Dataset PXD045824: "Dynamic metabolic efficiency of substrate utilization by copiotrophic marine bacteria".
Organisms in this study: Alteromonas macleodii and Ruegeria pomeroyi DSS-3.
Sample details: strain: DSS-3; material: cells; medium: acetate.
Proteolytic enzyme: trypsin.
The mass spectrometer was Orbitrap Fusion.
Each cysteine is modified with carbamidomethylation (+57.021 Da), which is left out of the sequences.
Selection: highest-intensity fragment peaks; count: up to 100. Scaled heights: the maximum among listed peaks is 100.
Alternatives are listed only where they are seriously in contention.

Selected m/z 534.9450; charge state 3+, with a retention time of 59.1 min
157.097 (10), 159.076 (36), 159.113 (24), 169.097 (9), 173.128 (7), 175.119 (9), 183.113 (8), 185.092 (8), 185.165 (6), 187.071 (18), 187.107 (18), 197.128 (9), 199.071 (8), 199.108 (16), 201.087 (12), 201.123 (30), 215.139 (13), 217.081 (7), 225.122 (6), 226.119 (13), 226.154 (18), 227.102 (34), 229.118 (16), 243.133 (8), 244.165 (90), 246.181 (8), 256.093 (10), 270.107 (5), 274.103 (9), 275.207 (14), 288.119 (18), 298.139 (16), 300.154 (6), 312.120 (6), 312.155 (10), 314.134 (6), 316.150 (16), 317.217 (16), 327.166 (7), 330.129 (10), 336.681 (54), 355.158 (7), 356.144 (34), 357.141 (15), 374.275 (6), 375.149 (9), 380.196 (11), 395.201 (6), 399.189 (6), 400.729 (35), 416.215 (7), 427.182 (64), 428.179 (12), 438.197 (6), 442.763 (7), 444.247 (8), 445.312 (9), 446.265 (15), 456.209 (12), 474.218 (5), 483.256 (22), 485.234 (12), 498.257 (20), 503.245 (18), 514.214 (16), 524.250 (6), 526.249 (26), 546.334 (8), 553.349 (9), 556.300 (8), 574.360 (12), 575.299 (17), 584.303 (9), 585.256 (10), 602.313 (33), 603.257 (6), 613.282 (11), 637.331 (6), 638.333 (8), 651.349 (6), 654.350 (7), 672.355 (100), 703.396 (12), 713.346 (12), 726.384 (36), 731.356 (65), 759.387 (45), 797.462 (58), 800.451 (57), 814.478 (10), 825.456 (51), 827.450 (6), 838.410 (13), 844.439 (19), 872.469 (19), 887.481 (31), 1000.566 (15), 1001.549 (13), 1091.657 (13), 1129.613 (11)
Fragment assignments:
246.181	y(2)
317.217	y(3)
159.113	y(3)^2
575.299	y(5)
672.355	y(6)
336.681	y(6)^2
759.387	y(7)
380.196	y(7)^2
872.469	y(8)
416.215	b(4)
503.245	b(5)
602.313	b(6)
731.356	b(7)
844.439	b(8)
654.350	y(6)-H2O
399.189	b(4)-NH3
485.234	b(5)-H2O
584.303	b(6)-H2O
713.346	b(7)-H2O
256.093	internal-GES-H2O
270.107	internal-TGE-H2O
274.103	internal-GES
288.119	internal-TGE
298.139	internal-ESV-H2O
300.154	internal-EAV
312.120	internal-EEA-H2O
314.134	internal-SPE
316.150	internal-ESV
330.129	internal-EEA
356.144	internal-PEE
375.149	internal-TGES
427.182	internal-PEEA
526.249	internal-PEEAV
Likeliest peptide: KTGESVELSPEEAVK
How sure: 45%
Next best: TGESVELSPEEAVKK, probability 40%
Measured neutral mass: 1601.813 Da